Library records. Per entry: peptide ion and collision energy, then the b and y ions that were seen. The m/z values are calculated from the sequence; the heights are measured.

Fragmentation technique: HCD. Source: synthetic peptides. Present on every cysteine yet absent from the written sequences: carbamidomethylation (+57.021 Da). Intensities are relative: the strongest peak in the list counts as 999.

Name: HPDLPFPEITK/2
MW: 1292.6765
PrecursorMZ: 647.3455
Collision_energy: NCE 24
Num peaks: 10
235.1190 599 b2
248.1605 200 y2
463.2299 100 b4
578.8160 999 y10++
587.3399 100 y5
831.4611 500 y7
933.4465 100 b8
944.5452 200 y8
1059.5721 500 y9
1156.6249 400 y10

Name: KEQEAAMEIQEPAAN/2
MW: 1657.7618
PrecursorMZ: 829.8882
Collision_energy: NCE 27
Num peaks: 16
133.0608 60 y1
204.0979 60 y2
372.1878 999 y4
501.2303 150 y5
586.2831 90 b5
629.2889 60 y6
644.2979 100 b11++
657.3203 140 b6
692.8243 60 b12++
728.3428 50 b13++
763.8614 60 b14++
788.3607 190 b7
917.4033 380 b8
1030.4874 340 b9
1158.5459 260 b10
1287.5885 579 b11

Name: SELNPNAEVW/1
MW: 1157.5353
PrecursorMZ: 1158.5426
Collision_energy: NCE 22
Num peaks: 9
444.2089 50 b4
541.2617 20 b5
655.3046 60 b6
715.3409 719 y6
726.3417 250 b7
829.3839 140 y7
855.3843 460 b8
942.4680 50 y8
954.4527 999 b9

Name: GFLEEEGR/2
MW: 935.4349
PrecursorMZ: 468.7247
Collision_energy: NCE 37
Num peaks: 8
175.1190 140 y1
205.0972 400 b2
232.1404 440 y2
318.1812 30 b3
361.1830 340 y3
490.2256 619 y4
619.2682 999 y5
732.3522 779 y6

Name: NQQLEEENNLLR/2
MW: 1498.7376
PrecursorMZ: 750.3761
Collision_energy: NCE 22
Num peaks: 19
175.1190 250 y1
243.1088 859 b2
288.2030 210 y2
371.1674 639 b3
401.2871 110 y3
484.2514 509 b4
515.3300 110 y4
613.2940 260 b5
693.3546 120 y11++
758.4155 330 y6
871.3792 80 b7
887.4581 609 y7
985.4221 40 b8
1016.5007 999 y8
1099.4651 50 b9
1129.5848 849 y9
1212.5491 90 b10
1257.6433 749 y10
1325.6332 80 b11

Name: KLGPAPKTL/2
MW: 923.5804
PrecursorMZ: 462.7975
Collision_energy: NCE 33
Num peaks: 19
132.1019 231 y1
233.1496 653 y2
234.1525 38 b5++
242.1863 231 b2
265.1708 19 y5++
299.2078 96 b3
313.6972 38 y6++
346.7263 19 b7++
361.2445 77 y3
397.2502 269 b8++
458.2973 999 y4
467.2976 403 b5
529.3344 77 y5
564.3504 192 b6
626.3872 192 y6
683.4086 884 y7
692.4454 749 b7
793.4930 58 b8
796.4927 384 y8

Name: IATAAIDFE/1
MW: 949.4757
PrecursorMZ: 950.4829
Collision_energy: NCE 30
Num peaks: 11
148.0604 30 y1
185.1284 170 b2
286.1761 160 b3
295.1288 260 y2
357.2133 480 b4
410.1558 80 y3
428.2504 999 b5
523.2399 60 y4
541.3344 130 b6
594.2770 60 y5
656.3614 140 b7

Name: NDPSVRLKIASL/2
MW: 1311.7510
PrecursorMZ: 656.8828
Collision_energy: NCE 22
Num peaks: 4
512.3009 55 b9++
542.3478 999 y10++
547.8195 111 b10++
591.3355 55 b11++

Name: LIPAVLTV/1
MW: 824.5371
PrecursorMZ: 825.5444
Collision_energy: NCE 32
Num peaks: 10
219.1339 175 y2
227.1754 175 b2
324.2282 75 b3
332.2180 75 y3
395.2653 225 b4
431.2864 50 y4
494.3337 799 b5
599.3763 999 y6
607.4178 150 b6
708.4655 50 b7